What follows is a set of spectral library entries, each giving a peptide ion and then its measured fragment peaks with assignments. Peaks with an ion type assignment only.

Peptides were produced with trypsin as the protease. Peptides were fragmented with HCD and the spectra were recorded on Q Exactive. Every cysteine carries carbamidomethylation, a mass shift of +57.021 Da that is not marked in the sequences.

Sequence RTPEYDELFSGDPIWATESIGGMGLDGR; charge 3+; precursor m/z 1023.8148
762.36|100 = b6
1410.62|67 = b12
232.14|56 = y2
962.47|41 = y10
1263.60|35 = y13
1192.56|34 = y12
705.33|28 = y7
875.45|27 = y9
891.38|27 = b7
211.14|26 = int(PI)
1004.47|24 = b8
183.15|23 = int(PI-28)
1091.51|22 = y11
1620.76|20 = b14
517.27|18 = y5
201.12|18 = int(SI)
1449.68|15 = y14
1151.53|13 = b9
1592.77|12 = a14
648.32|10 = y6
183.11|6 = int(SI-18)
Probability: 0.99

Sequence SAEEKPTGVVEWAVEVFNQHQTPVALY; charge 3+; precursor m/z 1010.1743
1127.56|100 = b11
268.17|84 = int(PVA)
899.44|48 = b9
182.08|44 = y1
692.84|40 = b13(2+)
295.17|39 = y2
998.52|38 = b10
288.12|36 = b3
417.16|35 = b4
355.20|29 = int(EKP)
545.26|28 = b5
381.25|27 = int(PVAL)
583.31|27 = int(PTGVVE)
1384.69|26 = b13
562.33|25 = y5
657.32|23 = b12(2+)
564.28|23 = b11(2+)
327.20|18 = int(KPT)
508.23|11 = int(NQHQ)
1109.55|11 = b11-18
742.37|11 = b14(2+)
527.24|10 = int(FNQH)
1483.76|10 = b14
1225.59|9 = b22-17(2+)
1039.53|9 = y9-17
367.17|9 = int(HQT)
454.27|9 = int(PTGVV)
1313.64|9 = b12
800.38|8 = b8
486.23|8 = int(VEWA)
Probability: 0.99

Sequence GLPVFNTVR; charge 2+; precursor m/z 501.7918
636.35|100 = y5
735.42|44 = y6
832.47|28 = y7
489.28|14 = y4
197.13|14 = int(PV)
619.32|7 = y5-17
183.11|6 = int(TV-18)
375.24|5 = y3
257.16|4 = y2-17
472.25|4 = y4-17
416.74|3 = y7(2+)
274.19|2 = y2
201.12|2 = int(TV)
345.16|2 = int(FNT-18)
363.17|2 = int(FNT)
618.34|1 = y5-18
815.44|1 = y7-17
344.20|1 = int(PVF)
358.21|1 = y3-17
471.27|1 = y4-18
462.23|1 = int(VFNT)
262.12|1 = int(FN)
496.30|1 = b5-18
Probability: 0.99